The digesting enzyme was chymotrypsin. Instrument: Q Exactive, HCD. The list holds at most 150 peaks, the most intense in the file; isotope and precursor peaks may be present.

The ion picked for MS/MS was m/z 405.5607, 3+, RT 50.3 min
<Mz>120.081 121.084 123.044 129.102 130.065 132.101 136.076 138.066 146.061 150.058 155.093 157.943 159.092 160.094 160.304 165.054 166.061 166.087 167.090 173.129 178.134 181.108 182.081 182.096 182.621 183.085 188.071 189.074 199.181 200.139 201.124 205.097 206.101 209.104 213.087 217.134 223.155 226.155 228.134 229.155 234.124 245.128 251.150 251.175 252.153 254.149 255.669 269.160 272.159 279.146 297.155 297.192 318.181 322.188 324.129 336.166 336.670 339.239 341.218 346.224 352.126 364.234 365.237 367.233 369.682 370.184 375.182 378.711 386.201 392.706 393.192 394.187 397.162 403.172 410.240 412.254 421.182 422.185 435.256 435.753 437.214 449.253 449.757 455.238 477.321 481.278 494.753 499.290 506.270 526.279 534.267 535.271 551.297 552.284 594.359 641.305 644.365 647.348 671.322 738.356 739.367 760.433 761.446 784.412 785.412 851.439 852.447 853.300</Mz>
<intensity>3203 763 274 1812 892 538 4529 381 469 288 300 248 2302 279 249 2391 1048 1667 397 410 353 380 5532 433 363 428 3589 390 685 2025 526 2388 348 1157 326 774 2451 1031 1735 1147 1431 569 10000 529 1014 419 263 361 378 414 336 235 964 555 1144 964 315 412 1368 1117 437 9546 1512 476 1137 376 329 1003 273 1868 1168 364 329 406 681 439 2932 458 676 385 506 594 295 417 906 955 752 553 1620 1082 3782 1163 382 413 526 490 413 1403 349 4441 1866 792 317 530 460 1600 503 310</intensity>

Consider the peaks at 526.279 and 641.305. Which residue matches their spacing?
The gap is 115.026, which matches aspartate (D), residue mass 115.027.

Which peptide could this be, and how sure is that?
ILHIPDAHLW 99%

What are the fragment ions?
159.09 -> Imm-W | 160.09 -> Imm-W 13C | 182.62 -> b3^2+ | 199.18 -> a2 | 205.10 -> y1 | 206.10 -> y1 13C | 318.18 -> y2 | 322.19 -> int. AHL | 324.13 -> int. DAH | 346.22 -> b3-H2O | 364.23 -> b3 | 365.24 -> b3 13C | 369.68 -> y6^2+ | 370.18 -> y6^2+ 13C | 421.18 -> int. PDAH | 422.19 -> int. PDAH 13C | 437.21 -> int. DAHL | 449.25 -> b8^2+ | 449.76 -> b8^2+ 13C | 455.24 -> y3 | 477.32 -> b4 | 494.75 -> y8^2+ | 526.28 -> y4 | 534.27 -> int. PDAHL | 535.27 -> int. PDAHL 13C | 551.30 -> y9^2+ | 641.31 -> y5 | 738.36 -> y6 | 760.43 -> b7 | 851.44 -> y7 | 852.45 -> y7 13C

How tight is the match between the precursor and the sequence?
theoretical_mz=405.5609; error=-0.4 ppm.

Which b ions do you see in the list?
b3, b4, b7 and b8.